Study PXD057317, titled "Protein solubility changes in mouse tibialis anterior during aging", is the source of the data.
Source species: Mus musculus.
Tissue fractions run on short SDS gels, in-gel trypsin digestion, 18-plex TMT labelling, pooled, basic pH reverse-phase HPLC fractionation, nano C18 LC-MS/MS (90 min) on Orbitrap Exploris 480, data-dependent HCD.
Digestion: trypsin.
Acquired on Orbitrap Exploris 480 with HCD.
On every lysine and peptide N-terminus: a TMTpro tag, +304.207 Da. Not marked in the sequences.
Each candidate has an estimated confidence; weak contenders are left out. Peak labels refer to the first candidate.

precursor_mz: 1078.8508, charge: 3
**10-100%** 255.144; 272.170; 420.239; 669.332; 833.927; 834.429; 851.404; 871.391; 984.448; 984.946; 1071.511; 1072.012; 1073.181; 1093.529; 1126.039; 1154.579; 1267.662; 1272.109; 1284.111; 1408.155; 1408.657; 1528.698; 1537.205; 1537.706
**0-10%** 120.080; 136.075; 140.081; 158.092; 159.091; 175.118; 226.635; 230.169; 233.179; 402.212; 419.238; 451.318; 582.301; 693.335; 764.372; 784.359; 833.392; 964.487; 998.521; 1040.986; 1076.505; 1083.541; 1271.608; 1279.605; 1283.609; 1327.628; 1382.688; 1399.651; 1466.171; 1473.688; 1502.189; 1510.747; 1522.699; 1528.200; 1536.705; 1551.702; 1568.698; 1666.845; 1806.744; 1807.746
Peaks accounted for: y_1 175.12; y_2 272.17; y_3 419.24; y_4 582.30; y_5 669.33; y_6 784.36; y_7 871.39; y_9 1083.54; y_10 1154.58; y_11 1267.66; y_12 1382.69; y_13 1510.75; y_14 1666.85; y_14^2 833.93; y_18^2 1071.51; y_22^2 1271.61; y_25^2 1408.16; b_1 420.24; b_4 693.34; b_5 764.37; b_6 851.40; b_7 964.49; b_8 1093.53; b_9 1279.61; b_12 1568.70; b_16^2 1040.99; b_17^2 1076.51; b_18^2 1126.04; b_21^2 1283.61; b_23^2 1408.66; y_1-NH3 158.09; y_2-NH3 255.14; y_3-NH3 402.21; b_6-H2O 833.39; b_23-H2O^2 1399.65; b_24-NH3^2 1473.69; prec-NH3^3 1073.18; imm. F 120.08; imm. Y 136.08; imm. W 159.09; y_14^2 isotope 834.43; y_18^2 isotope 1072.01; y_22^2 isotope 1272.11; b_21^2 isotope 1284.11
Best match: DGSEASLEWSSDRQDIAVISDSYFPR [0.99]
PTMs: only the fixed ones
Theoretical neutral mass: 3233.5438 Da
Share of listed intensity explained: 72%
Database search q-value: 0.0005
From protein: Laminin subunit gamma-1 (Lamc1, P02468)
Precursor neutral mass: 3233.531 Da